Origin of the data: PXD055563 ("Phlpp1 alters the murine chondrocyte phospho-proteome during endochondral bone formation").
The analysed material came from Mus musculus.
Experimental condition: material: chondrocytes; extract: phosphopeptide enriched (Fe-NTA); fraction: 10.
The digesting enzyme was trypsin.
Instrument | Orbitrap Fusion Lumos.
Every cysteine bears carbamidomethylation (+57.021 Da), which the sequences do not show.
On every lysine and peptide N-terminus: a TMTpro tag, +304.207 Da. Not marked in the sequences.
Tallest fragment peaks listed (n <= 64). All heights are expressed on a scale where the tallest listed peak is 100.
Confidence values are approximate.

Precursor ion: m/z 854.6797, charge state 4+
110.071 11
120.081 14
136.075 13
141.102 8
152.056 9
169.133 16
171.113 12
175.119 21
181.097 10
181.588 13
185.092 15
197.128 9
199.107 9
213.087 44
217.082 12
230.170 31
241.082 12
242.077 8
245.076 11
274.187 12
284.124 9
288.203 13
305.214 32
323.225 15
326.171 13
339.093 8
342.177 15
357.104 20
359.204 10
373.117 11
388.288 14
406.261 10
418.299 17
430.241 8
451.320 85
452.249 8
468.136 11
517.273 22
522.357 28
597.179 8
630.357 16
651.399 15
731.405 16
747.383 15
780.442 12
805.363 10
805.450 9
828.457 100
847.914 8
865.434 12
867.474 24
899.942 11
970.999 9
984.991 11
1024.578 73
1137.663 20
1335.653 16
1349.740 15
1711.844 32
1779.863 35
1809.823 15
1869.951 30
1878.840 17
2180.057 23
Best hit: RRSQFFEQGSSDS(+79.97)VAPDLPVPTLSAPSR (50%) / RRS(+79.97)QFFEQGSSDSVAPDLPVPTLSAPSR (20%) / RRSQFFEQGS(+79.97)SDSVAPDLPVPTLSAPSR (10%) / RRSQFFEQGSS(+79.97)DSVAPDLPVPTLSAPSR (10%)
These differ only in where the modification sits.
Organism: Mus musculus
Annotation, taking the likeliest candidate:
110.071 11 ?
120.081 14 Imm-F
136.075 13 ?
141.102 8 ?
152.056 9 ?
169.133 16 ?
171.113 12 ?
175.119 21 y1
181.097 10 ?
181.588 13 ?
185.092 15 ?
197.128 9 ?
199.107 9 ?
213.087 44 ?
217.082 12 ?
230.170 31 ?
241.082 12 ?
242.077 8 ?
245.076 11 ?
274.187 12 ?
284.124 9 int APD
288.203 13 ?
305.214 32 whole tag
323.225 15 ?
326.171 13 int PDL
339.093 8 ?
342.177 15 y3-NH3
357.104 20 ?
359.204 10 y3
373.117 11 ?
388.288 14 ?
406.261 10 ?
418.299 17 ?
430.241 8 y4
451.320 85 ?
452.249 8 ?
468.136 11 ?
517.273 22 y5
522.357 28 ?
597.179 8 ?
630.357 16 y6
651.399 15 ?
731.405 16 y7
747.383 15 ?
780.442 12 ?
805.363 10 ?
805.450 9 ?
828.457 100 y8
847.914 8 ?
865.434 12 b12²⁺
867.474 24 ?
899.942 11 b13-H3PO4²⁺
970.999 9 ?
984.991 11 b15-H3PO4²⁺
1024.578 73 y10
1137.663 20 y11
1335.653 16 ?
1349.740 15 y13
1711.844 32 b12-H2O
1779.863 35 ?
1809.823 15 ?
1869.951 30 ?
1878.840 17 b13-H2O
2180.057 23 ?